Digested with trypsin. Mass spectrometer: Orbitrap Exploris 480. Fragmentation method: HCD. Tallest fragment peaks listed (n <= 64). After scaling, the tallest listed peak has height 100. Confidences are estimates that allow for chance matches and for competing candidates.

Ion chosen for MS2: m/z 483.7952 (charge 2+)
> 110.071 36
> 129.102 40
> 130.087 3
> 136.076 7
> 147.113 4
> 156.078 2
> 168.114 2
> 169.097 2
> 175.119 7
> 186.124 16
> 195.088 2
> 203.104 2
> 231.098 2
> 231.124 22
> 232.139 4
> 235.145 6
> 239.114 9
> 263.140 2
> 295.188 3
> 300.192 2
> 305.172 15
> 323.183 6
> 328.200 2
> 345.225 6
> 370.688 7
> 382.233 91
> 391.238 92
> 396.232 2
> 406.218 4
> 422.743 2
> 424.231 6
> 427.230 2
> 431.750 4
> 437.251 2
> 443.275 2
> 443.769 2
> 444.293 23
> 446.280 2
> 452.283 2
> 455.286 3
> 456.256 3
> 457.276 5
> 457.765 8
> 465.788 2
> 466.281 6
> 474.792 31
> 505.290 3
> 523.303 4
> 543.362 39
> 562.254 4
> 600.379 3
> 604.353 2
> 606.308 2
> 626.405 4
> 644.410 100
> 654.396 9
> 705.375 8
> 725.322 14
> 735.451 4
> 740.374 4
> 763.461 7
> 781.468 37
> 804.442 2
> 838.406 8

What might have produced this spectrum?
{"GKHTVVIGR": "secure"}

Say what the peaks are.
110.071 → H immonium
168.114 → b2-H2O
169.097 → b2-NH3
175.119 → y1
186.124 → b2
232.139 → y2
239.114 → internal-HT
295.188 → a3
300.192 → internal-TVV
305.172 → b3-H2O
323.183 → b3
328.200 → y3-NH3
345.225 → y3
382.233 → y7-H2O^2
391.238 → y7^2
406.218 → b4-H2O
424.231 → b4
437.251 → internal-HTVV
444.293 → y4
446.280 → y8-H2O^2
455.286 → y8^2
466.281 → internal-KHTV
474.792 → p-H2O^2
505.290 → b5-H2O
523.303 → b5
543.362 → y5
604.353 → b6-H2O
626.405 → y6-H2O
644.410 → y6
735.451 → b7
763.461 → y7-H2O
781.468 → y7

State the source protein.
Bifunctional protein FolD (folD, F0RF32, Cellulophaga lytica), residues 157 to 165.

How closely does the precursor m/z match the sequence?
Calculated m/z 483.7958 implies an error of -1.2 ppm.

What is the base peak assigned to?
The annotation at m/z 644.410 is y6, which stands for the last 6 residues (TVVIGR), charge 1+.